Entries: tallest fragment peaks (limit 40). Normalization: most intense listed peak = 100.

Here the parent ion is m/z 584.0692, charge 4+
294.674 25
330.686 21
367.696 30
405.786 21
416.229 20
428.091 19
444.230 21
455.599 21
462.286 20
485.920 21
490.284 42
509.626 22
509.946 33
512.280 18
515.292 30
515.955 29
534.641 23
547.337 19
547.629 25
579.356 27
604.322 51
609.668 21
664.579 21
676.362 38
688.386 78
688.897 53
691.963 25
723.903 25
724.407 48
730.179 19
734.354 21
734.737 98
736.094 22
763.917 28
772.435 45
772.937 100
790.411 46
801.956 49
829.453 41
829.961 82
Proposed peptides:
- LRGYWGGPAFLRKLFHLGMN, probability 90%
Modified residues: none; Theoretical neutral mass: 2332.2415 Da; Precursor error: +2.6 ppm; Source protein: Sulfide:quinone oxidoreductase, mitochondrial (Sqor, Q9R112); Location: 431-450; Protein's organism: Mus musculus; Precursor neutral mass: 2332.248 Da; Order not fixed by the main ion series: L1-Y4, F10-N20
Matched peaks: b8++ = 444.230; a4 = 462.286; b4 = 490.284; y13+++ = 515.292; b5 = 676.362; y11++ = 688.386; y12++ = 723.903; y13-NH3++ = 763.917; y13++ = 772.435; b7 = 790.411; y15++ = 829.453

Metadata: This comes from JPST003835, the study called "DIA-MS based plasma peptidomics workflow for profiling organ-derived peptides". The sample was prepared from Mus musculus. Recorded for this sample: material: liver; extract: endogenous peptide extract. Data were acquired on peptides that had not been treated with a protease. Data acquired on timsTOF HT.